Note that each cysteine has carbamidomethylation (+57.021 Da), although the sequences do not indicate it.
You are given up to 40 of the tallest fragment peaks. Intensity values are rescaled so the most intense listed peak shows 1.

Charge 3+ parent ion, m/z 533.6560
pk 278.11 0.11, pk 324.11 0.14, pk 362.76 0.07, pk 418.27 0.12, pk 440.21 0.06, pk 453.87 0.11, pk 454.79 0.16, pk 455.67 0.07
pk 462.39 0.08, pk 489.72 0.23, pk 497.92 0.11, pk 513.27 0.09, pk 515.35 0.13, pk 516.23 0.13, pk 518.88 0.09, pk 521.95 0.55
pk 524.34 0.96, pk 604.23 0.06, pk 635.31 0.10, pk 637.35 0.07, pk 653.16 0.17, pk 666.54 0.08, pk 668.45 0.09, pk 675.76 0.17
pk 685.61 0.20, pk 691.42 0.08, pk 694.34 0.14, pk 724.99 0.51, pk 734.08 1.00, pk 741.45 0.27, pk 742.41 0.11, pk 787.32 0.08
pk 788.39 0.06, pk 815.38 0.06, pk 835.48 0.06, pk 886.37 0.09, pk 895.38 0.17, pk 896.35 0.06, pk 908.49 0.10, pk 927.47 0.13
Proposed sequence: K[Label:2H(4)]PTLDK[Label:2H(4)]PSPETFVK[Label:2H(4)]
Certainty: near certain
Theoretical neutral mass: 1597.9469 Da; Intensity explained: 38%; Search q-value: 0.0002
Fragment assignments:
362.76	y6^2
454.79	y8^2
489.72	y13^3
635.31	y11^2
666.54	b12-18^2
675.76	b12^2
685.61	y12^2
691.42	b6
724.99	b13^2
734.08	y13^2
908.49	y8

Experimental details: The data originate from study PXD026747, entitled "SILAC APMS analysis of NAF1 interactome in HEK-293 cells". The sample was sourced from Homo sapiens. Experimental condition: strain: Flp-In T-REx 293; material: cells; time: 3 h induction. Digestion of the proteins employed trypsin. These spectra were measured on LTQ Orbitrap Elite. Fragment masses are of low resolution, good to about 0.5 m/z.